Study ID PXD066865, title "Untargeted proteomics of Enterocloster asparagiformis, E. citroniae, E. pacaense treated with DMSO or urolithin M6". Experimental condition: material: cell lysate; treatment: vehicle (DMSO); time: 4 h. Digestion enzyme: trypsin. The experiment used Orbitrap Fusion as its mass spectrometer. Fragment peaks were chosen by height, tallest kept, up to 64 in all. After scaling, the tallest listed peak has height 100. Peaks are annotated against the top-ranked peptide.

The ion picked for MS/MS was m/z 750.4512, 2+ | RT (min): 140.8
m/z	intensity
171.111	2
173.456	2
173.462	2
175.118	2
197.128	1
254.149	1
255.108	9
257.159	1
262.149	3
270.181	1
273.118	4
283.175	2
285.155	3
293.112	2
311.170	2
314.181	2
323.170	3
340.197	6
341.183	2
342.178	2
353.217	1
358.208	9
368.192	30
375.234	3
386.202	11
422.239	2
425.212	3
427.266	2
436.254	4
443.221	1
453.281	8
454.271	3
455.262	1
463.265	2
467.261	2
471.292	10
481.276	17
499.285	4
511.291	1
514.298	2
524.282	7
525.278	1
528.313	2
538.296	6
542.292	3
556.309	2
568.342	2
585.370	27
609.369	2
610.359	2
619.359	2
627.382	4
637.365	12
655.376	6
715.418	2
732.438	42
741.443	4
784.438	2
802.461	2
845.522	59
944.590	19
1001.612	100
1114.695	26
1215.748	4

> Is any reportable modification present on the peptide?
Negative.

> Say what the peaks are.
{"y1+ +R": 175.12, "y2+ +S": 262.15, "y3+ +L": 375.23, "y5+ +PI": 585.37, "y6+ +F": 732.44, "y7+ +I": 845.52, "y8+ +V": 944.59, "y9+ +G": 1001.61, "y10+ +I": 1114.70, "y11+ +T": 1215.75, "b2+ +LG": 171.11, "b4+ +GG": 285.16, "b5+ +T": 386.20, "b6+ +I": 499.29, "b7+ +G": 556.31, "b8+ +V": 655.38, "y3-NH3+": 358.21, "y4-NH3+": 471.29, "y5-NH3+": 568.34, "y6-NH3+": 715.42, "b5-H2O+": 368.19, "b6-H2O+": 481.28, "b7-H2O+": 538.30, "b8-H2O+": 637.37, "a4+": 257.16, "a7+": 528.31, "a8+": 627.38, "precursor-H2O++": 741.44, "int(IGV)": 270.18, "int(GGGT)": 273.12}

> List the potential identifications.
LGGGTIGVIFPILSR, confident, 99%

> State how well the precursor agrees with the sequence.
Theory gives m/z 750.4509; the error is then +0.5 ppm.

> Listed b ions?
b2, b4, b5, b6, b7 and b8.

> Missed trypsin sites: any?
Count: 0.

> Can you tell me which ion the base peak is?
The peak at m/z 1001.612 belongs to y9+, i.e. the last 9 residues (GVIFPILSR), charge 1+.